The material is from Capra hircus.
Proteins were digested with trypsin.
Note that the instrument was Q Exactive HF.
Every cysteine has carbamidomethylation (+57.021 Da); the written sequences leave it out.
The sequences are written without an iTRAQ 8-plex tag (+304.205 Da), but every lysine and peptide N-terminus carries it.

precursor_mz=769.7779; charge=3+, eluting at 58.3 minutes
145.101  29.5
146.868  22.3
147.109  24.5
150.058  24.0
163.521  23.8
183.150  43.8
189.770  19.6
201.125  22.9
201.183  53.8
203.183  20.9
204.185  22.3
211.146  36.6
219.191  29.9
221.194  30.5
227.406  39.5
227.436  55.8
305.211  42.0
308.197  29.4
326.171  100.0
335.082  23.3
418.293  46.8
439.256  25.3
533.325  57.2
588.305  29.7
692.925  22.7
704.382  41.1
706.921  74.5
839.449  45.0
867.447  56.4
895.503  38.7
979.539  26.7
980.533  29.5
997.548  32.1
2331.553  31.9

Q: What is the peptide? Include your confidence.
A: LDGNYLKPPIPLDLM (confidence 0.99)

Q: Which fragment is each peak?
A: 150.058 is y1; 588.305 is y5; 895.503 is y8; 418.293 is b1; 533.325 is b2; 704.382 is b4; 867.447 is b5; 980.533 is b6; 706.921 is b7²⁺; 308.197 is int PPI; 326.171 is int PLD; 439.256 is int IPLD; 305.211 is cleaved tag

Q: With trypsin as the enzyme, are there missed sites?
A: Missed cleavages: none.